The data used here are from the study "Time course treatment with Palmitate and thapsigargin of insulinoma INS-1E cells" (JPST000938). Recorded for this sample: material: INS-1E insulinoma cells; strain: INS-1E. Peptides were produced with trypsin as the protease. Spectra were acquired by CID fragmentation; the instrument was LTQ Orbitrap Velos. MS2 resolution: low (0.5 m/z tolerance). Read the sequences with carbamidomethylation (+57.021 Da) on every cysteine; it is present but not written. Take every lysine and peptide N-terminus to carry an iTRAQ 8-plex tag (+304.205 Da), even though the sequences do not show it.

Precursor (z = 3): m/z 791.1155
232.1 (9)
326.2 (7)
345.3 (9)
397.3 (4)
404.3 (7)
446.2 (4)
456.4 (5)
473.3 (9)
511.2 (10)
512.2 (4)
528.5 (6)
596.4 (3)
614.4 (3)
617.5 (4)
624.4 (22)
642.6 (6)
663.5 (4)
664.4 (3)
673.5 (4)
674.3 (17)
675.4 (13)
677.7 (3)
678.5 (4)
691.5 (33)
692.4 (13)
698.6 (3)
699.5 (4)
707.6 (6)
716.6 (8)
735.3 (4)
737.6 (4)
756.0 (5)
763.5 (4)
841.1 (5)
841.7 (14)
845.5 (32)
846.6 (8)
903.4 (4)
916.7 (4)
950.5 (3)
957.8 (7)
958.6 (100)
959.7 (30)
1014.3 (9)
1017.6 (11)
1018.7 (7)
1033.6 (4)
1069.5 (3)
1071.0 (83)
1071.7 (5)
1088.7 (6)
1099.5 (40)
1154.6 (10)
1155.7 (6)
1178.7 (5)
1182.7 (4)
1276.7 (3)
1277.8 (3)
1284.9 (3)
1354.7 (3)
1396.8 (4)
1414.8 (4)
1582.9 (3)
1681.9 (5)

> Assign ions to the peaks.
{"232.1": "y2", "345.3": "y3", "473.3": "y4", "691.5": "y5", "903.4": "y7", "1017.6": "y8", "1088.7": "y9", "707.6": "y12++", "404.3": "b1", "617.5": "b3", "716.6": "b4", "845.5": "b5", "958.6": "b6", "1154.6": "b8", "642.6": "b9++", "1354.7": "b10", "841.1": "b13++", "1014.3": "b15++", "1071.0": "b16++", "1099.5": "b17++", "673.5": "y5-H2O", "674.3": "y5-NH3", "1396.8": "y12-NH3", "699.5": "b4-NH3", "692.4": "y5 isotope", "846.6": "b5 isotope", "959.7": "b6 isotope", "1018.7": "y8 isotope", "1155.7": "b8 isotope"}

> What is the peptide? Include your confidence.
VVNVELPVEANLVW(diox)QLGR
ID confidence: strong, 90%

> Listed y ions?
y2, y3, y4, y5, y7, y8, y9 and y12.

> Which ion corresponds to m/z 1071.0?
mz=1071.0; ion=b16++; description=the first 16 residues (VVNVELPVEANLVWQL), charge 2+